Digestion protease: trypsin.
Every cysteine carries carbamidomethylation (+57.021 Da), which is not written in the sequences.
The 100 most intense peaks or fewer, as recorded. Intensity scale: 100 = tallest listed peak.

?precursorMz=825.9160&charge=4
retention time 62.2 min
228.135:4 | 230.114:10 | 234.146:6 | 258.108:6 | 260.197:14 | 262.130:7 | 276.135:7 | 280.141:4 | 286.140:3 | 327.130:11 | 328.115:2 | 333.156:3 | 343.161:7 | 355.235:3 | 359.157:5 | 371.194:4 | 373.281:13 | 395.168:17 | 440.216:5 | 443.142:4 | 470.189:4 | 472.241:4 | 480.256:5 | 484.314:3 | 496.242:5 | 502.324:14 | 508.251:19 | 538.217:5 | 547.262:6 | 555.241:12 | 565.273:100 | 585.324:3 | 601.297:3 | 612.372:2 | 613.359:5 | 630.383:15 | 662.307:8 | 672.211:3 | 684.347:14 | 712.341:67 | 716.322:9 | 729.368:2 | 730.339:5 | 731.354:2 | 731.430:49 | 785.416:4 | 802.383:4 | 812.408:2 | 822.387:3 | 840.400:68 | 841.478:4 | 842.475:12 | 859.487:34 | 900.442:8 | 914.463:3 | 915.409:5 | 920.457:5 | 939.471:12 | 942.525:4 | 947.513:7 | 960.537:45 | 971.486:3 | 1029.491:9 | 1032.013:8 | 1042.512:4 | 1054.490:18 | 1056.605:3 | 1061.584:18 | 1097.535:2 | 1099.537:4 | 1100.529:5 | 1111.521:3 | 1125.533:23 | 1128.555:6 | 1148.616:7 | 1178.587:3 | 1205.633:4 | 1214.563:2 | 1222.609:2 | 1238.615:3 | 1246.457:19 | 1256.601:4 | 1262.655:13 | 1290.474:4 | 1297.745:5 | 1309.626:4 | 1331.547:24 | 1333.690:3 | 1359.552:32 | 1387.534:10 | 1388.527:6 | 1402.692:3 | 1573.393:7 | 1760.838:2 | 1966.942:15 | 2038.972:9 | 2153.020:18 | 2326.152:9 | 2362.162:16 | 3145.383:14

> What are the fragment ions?
260.197 y2 | 373.281 y3 | 502.324 y4 | 630.383 y5 | 731.430 y6 | 859.487 y7 | 960.537 y8 | 1061.584 y9 | 1148.616 y10 | 1205.633 y11 | 1262.655 y12 | 1333.690 y13 | 1032.013 y19^2 | 2362.162 y22 | 280.141 b3 | 395.168 b4 | 508.251 b5 | 565.273 b6 | 712.341 b7 | 840.400 b8 | 939.471 b9 | 1054.490 b10 | 1125.533 b11 | 1238.615 b12 | 2038.972 b19 | 2153.020 b21 | 484.314 y4-H2O | 612.372 y5-H2O | 613.359 y5-NH3 | 841.478 y7-H2O | 942.525 y8-H2O | 1222.609 y23-NH3^2 | 262.130 b3-H2O | 547.262 b6-H2O | 822.387 b8-H2O | 1111.521 b22-H2O^2 | 480.256 a5 | 684.347 a7 | 812.408 a8 | 1097.535 a11 | 228.135 int(QV) | 230.114 int(TQ) | 258.108 int(QE) | 276.135 int(FQ) | 286.140 int(DLG) | 333.156 int(GFQ) | 343.161 int(QVD) | 359.157 int(TQE) | 371.194 int(QEL) | 472.241 int(TQEL)

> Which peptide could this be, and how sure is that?
1. HAADLGFQVDALSERLDEAGGSTTQTQELLK: 0.99

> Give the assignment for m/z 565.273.
The peak at m/z 565.273 is b6: the first 6 residues (HAADLG), charge 1+.

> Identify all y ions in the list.
y2, y3, y4, y5, y6, y7, y8, y9, y10, y11, y12, y13, y19 and y22.

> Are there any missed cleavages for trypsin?
1 in total, after R15.

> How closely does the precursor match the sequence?
The calculated m/z comes out at 825.9140, for an error of +2.4 ppm.